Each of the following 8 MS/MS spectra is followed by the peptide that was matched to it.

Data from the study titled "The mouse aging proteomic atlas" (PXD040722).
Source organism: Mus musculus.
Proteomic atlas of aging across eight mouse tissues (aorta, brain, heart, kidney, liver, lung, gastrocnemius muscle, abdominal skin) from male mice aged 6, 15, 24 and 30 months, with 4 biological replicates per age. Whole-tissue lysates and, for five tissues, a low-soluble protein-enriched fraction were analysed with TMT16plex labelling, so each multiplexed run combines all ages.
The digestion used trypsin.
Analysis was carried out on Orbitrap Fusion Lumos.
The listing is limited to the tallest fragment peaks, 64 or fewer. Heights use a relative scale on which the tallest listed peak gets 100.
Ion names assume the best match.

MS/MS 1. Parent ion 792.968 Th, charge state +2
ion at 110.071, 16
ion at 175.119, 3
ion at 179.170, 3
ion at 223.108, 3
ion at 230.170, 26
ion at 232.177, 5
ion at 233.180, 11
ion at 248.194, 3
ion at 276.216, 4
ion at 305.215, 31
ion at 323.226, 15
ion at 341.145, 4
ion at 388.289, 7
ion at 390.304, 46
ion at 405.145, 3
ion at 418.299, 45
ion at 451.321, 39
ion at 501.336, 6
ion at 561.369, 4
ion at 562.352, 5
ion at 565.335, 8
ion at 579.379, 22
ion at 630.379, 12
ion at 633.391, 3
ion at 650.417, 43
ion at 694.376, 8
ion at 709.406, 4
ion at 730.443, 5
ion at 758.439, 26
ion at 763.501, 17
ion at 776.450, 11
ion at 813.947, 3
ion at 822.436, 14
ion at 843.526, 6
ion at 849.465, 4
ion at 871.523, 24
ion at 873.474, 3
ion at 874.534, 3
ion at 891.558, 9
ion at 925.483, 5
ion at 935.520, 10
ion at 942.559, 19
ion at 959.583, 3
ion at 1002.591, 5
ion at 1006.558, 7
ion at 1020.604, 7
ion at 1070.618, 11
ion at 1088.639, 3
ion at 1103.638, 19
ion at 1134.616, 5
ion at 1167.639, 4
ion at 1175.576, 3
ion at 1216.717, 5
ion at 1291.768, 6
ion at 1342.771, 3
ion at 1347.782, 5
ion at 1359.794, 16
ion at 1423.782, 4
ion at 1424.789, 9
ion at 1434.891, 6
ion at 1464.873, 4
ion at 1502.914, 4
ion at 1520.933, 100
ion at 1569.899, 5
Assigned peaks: whole tag at 305.215, a1 at 390.304, int M[Oxidation]EQ at 405.145, b1 at 418.299, y1 at 451.321, b2-64 at 501.336, y2-18 at 561.369, y2-17 at 562.352, b2 at 565.335, y2 at 579.379, b3-64 at 630.379, y3-17 at 633.391, y3 at 650.417, b3 at 694.376, b4-64 at 758.439, y4 at 763.501, b4 at 822.436, b5-64 at 871.523, y5-17 at 874.534, y5 at 891.558, b5 at 935.520, b6-64 at 942.559, y6-18 at 1002.591, b6 at 1006.558, y6 at 1020.604, b7-64 at 1070.618, y7-64 at 1103.638, b7 at 1134.616, y7 at 1167.639
Proposed peptides:
1) [TMTpro]-IM[Oxidation]EQIAQK[TMTpro], probability 99%
Intensity explained: 59%; Observed mass: 1583.921 Da; Residues whose order the peaks leave open: none

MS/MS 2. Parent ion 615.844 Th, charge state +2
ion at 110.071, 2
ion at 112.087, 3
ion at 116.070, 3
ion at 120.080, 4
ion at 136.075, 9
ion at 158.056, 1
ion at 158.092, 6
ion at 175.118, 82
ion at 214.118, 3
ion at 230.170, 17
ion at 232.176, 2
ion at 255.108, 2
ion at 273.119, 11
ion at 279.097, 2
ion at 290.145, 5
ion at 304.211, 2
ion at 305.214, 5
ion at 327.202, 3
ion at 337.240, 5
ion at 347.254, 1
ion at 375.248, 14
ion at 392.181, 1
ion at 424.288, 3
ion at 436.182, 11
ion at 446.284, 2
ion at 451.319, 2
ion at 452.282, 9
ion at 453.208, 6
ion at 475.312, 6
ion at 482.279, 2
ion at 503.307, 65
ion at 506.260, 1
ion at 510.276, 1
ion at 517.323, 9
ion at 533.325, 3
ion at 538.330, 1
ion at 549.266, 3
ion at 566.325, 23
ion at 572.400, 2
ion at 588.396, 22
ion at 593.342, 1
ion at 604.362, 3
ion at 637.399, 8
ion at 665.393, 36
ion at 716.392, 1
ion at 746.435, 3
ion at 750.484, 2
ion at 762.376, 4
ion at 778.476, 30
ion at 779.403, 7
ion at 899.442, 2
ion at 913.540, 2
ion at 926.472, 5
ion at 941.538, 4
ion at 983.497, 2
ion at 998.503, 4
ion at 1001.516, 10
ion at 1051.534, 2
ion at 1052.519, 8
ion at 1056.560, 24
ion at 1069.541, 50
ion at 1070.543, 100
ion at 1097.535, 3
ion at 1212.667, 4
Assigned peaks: imm(R-17) at 112.087, imm(F) at 120.080, imm(Y) at 136.075, y1-17 at 158.092, y1 at 175.118, int NV at 214.118, y2-17 at 273.119, int YD at 279.097, y2 at 290.145, whole tag at 305.214, int NVL at 327.202, int LYD at 392.181, a1 at 424.288, y3-17 at 436.182, b1 at 452.282, y3 at 453.208, a2 at 538.330, y4-17 at 549.266, b2 at 566.325, a3 at 637.399, b3 at 665.393, a4 at 750.484, y6-17 at 762.376, b4 at 778.476, y6 at 779.403, a5 at 913.540, b5 at 941.538, b6 at 1056.560
Proposed peptides:
1) [TMTpro]-FNVLYDR, probability 99%
Intensity explained: 46%; Observed mass: 1229.673 Da; Residues whose order the peaks leave open: none

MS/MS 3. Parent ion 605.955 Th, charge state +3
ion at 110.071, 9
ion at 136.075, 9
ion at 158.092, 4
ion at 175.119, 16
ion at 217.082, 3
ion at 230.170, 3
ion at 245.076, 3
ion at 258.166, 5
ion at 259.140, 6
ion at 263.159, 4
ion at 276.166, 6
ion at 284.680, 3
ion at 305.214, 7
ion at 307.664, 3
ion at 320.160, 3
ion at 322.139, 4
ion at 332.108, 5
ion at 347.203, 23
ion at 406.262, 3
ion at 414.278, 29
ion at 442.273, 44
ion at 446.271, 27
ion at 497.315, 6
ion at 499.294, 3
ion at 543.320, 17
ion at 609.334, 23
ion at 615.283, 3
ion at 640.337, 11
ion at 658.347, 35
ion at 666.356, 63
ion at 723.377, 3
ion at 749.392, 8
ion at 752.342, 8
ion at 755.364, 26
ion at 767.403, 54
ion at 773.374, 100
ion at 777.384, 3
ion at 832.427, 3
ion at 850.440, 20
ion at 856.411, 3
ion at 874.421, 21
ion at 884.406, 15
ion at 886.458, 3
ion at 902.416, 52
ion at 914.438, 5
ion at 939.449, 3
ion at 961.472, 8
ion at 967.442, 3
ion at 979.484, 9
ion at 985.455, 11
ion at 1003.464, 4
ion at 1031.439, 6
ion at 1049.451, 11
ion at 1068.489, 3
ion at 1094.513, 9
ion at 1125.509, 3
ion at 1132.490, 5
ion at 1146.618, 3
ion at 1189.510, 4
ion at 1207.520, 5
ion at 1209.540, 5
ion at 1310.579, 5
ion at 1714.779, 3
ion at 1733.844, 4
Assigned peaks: imm(H) at 110.071, imm(Y) at 136.075, y1-17 at 158.092, y1 at 175.119, int TD at 217.082, int DE at 245.076, y2-17 at 259.140, b2-18^2 at 263.159, y2 at 276.166, whole tag at 305.214, int GYV at 320.160, int TGY at 322.139, int TDD at 332.108, y3 at 347.203, a1 at 414.278, b1 at 442.273, y4 at 446.271, b2 at 543.320, y5 at 609.334, b3-18 at 640.337, b3 at 658.347, y6 at 666.356, y7-18 at 749.392, b4-18 at 755.364, y7 at 767.403, b4 at 773.374, y8-64 at 850.440, a5 at 874.421, b5-18 at 884.406, b5 at 902.416, y8 at 914.438, y9-64 at 979.484, b6-64 at 985.455, b6-18 at 1031.439, b6 at 1049.451, y10-64 at 1094.513, b7-18 at 1132.490, b8-18 at 1189.510, b8 at 1207.520, y11-64 at 1209.540, y12-64 at 1310.579
Proposed peptides:
1) [TMTpro]-HTDDEM[Oxidation]TGYVATR, probability 99%
Intensity explained: 89%; Observed mass: 1814.843 Da; Residues whose order the peaks leave open: none

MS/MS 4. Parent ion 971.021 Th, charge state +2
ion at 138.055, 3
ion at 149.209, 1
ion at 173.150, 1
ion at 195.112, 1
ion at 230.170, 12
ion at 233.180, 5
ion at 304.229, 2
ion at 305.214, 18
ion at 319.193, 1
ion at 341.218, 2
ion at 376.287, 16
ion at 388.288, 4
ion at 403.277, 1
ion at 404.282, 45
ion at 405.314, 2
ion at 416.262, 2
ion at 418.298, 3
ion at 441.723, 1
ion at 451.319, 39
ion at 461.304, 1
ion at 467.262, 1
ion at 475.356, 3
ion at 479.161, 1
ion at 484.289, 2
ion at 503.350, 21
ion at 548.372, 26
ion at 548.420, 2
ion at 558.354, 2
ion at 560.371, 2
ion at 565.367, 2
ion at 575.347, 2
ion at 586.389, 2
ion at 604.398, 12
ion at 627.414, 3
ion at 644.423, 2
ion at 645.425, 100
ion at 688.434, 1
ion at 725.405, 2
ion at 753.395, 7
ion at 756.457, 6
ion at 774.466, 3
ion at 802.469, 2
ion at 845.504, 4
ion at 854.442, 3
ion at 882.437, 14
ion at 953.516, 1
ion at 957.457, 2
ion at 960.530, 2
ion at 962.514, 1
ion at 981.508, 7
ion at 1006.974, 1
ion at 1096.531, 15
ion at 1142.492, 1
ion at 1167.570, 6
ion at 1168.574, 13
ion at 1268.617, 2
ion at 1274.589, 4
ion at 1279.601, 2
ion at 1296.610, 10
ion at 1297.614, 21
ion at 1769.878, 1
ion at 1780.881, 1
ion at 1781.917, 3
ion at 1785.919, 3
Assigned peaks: int PP at 195.112, whole tag at 305.214, a1 at 376.287, b1 at 404.282, y1 at 451.319, a2 at 475.356, int VTC[+45.9877]E at 479.161, b2 at 503.350, y2 at 548.372, b3-18 at 586.389, b3 at 604.398, y3-18 at 627.414, y3 at 645.425, a4 at 725.405, b4 at 753.395, y4-18 at 756.457, y4 at 774.466, y5 at 845.504, a5 at 854.442, b5 at 882.437, a6 at 953.516, y6 at 960.530, b6 at 981.508, b7 at 1096.531, b8 at 1167.570, a9 at 1268.617, b9 at 1296.610
Proposed peptides:
1) [+304.2071]-VVTC[+45.9877]EVDAEPPK[+304.2071], probability 90%
Observed mass: 1940.027 Da

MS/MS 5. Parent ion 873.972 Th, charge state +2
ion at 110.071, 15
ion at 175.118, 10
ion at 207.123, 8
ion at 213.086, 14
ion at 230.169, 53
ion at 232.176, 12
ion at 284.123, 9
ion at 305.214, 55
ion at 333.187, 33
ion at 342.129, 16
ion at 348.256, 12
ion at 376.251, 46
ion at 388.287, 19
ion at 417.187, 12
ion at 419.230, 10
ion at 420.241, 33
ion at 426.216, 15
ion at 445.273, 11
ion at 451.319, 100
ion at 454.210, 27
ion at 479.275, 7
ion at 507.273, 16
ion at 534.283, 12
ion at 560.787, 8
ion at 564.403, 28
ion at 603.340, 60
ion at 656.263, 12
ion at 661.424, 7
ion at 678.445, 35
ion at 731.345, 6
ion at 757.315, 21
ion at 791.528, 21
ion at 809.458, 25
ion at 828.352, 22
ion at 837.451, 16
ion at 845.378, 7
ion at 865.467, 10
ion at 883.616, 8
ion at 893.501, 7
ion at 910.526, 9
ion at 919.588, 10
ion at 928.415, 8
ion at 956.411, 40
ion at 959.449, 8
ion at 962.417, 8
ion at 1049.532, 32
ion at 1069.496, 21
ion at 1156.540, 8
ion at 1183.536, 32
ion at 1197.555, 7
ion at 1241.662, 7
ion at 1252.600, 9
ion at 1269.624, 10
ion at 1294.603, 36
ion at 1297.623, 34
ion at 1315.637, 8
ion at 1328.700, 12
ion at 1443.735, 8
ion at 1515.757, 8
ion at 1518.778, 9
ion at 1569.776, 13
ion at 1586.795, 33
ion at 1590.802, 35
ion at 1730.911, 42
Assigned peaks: whole tag at 305.214, b1 at 420.241, y1 at 451.319, a2 at 479.275, b2 at 507.273, y2 at 564.403, b3 at 656.263, y3-17 at 661.424, y3 at 678.445, b4 at 757.315, y4 at 791.528, b5 at 828.352, y5 at 919.588, a6 at 928.415, b6 at 956.411, b7 at 1069.496, b8 at 1183.536
Proposed peptides:
1) [+304.2071]-DSC[+45.9877]TAQLNIK[+304.2071], probability 90%
Observed mass: 1745.929 Da

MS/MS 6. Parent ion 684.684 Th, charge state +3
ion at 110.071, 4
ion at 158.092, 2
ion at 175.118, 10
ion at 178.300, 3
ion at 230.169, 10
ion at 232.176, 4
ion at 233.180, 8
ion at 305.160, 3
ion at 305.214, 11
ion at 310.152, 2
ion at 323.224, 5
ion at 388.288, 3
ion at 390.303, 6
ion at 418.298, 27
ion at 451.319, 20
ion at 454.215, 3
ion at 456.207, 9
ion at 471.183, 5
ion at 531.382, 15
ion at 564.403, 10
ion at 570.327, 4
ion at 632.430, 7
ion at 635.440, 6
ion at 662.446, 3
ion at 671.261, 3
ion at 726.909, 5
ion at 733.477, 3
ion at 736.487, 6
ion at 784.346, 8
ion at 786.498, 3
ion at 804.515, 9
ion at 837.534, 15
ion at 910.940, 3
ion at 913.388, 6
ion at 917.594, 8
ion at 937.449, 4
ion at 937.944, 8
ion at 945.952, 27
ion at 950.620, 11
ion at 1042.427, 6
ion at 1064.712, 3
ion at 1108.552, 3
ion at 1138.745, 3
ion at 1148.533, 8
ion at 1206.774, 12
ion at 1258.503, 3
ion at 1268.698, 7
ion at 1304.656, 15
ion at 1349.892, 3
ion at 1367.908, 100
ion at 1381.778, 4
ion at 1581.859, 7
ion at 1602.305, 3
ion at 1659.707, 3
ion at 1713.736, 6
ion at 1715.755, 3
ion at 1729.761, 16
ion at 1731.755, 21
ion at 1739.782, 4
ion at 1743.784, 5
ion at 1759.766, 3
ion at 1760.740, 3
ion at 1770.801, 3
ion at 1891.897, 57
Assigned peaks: y1-17 at 158.092, y1 at 175.118, y2-17 at 305.160, whole tag at 305.214, y3 at 471.183, b5^2 at 570.327, y5 at 671.261, b8^2 at 726.909, y6 at 784.346, y7 at 913.388, y8 at 1042.427, y10 at 1258.503, b6 at 1268.698, b7 at 1381.778, b9 at 1581.859
Proposed peptides:
1) [+304.2071]-GK[+304.2071]SEEELAEC[+45.9877]FR, probability 90%
Observed mass: 2051.030 Da

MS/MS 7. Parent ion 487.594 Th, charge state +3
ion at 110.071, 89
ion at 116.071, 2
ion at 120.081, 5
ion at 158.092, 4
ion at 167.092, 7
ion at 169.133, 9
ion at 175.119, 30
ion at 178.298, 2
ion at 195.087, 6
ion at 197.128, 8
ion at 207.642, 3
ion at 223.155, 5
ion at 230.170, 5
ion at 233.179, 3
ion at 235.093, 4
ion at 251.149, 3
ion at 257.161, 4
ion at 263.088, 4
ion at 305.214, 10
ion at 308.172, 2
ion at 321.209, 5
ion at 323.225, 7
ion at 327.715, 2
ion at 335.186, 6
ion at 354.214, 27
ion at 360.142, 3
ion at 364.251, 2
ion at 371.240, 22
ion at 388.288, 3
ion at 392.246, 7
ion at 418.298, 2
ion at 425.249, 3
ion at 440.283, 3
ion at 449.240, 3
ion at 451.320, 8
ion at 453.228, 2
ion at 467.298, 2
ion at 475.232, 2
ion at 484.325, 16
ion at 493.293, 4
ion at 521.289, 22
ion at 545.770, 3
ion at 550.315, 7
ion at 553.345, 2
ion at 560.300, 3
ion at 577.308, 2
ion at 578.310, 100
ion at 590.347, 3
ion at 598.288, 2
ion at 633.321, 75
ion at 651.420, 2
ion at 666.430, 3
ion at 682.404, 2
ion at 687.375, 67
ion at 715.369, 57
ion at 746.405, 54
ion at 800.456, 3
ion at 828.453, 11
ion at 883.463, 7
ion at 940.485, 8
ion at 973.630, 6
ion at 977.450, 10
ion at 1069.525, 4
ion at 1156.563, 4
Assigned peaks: imm(H) at 110.071, y1-17 at 158.092, int GH-28 at 167.092, int PV-28 at 169.133, y1 at 175.119, int GH at 195.087, int PV at 197.128, int HL-28 at 223.155, int LC[+45.9877]-28 at 235.093, int HL at 251.149, y2-17 at 257.161, int LC[+45.9877] at 263.088, whole tag at 305.214, int GHL at 308.172, y3-17 at 354.214, int C[+45.9877]LP at 360.142, a1 at 364.251, y3 at 371.240, b1 at 392.246, y4-17 at 467.298, y4 at 484.325, a2 at 493.293, b2 at 521.289, b7^2 at 545.770, a3 at 550.315, b3-18 at 560.300, b3 at 578.310, y5 at 633.321, a4 at 687.375, b4 at 715.369, y6 at 746.405, a5 at 800.456, b5 at 828.453, y7 at 883.463, y8 at 940.485, b6 at 977.450, y9 at 1069.525
Proposed peptides:
1) [+304.2071]-SEGHLC[+45.9877]LPVR, probability 90%
Observed mass: 1459.760 Da

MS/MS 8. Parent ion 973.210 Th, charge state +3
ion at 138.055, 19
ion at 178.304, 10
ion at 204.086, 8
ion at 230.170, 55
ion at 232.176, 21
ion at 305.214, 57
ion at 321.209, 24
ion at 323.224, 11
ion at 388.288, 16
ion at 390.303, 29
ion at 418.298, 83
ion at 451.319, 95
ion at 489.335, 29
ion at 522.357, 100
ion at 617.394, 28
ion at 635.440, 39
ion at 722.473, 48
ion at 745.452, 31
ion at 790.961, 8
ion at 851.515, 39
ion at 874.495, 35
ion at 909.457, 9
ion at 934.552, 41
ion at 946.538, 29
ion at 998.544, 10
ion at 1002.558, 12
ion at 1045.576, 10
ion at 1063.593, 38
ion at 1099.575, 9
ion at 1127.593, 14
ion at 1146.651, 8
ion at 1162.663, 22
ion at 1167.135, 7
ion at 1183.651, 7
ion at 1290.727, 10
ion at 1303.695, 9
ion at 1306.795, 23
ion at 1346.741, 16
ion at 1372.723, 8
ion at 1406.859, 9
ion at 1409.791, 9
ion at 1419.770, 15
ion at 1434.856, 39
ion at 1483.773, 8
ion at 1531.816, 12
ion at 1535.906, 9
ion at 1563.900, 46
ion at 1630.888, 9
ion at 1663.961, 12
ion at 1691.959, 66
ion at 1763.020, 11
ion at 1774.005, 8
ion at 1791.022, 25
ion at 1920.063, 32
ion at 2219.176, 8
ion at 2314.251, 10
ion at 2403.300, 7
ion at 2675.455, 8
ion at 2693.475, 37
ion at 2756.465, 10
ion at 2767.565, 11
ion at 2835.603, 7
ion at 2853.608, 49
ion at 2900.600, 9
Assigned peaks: whole tag at 305.214, a1 at 390.303, b1 at 418.298, y1 at 451.319, b2 at 489.335, y2 at 522.357, b3 at 617.394, y3 at 635.440, y4 at 722.473, b4 at 745.452, y5 at 851.515, b5 at 874.495, y6-64 at 934.552, y6 at 998.544, y7-64 at 1063.593, y7 at 1127.593, y8-64 at 1162.663, y9-64 at 1290.727, b6 at 1306.795, a7 at 1406.859, y10-64 at 1419.770, b7 at 1434.856, y10 at 1483.773, a8 at 1535.906, b8 at 1563.900, a9 at 1663.961, b9 at 1691.959, a10 at 1763.020, b10-17 at 1774.005, b10 at 1791.022, b11 at 1920.063, b14-64 at 2219.176, b16-64 at 2403.300
Proposed peptides:
1) [TMTpro]-LAQQEK[TMTpro]QEQVEM[Oxidation]ESLAK[TMTpro], probability 99%
Intensity explained: 69%; Observed mass: 2916.608 Da; Residues whose order the peaks leave open: none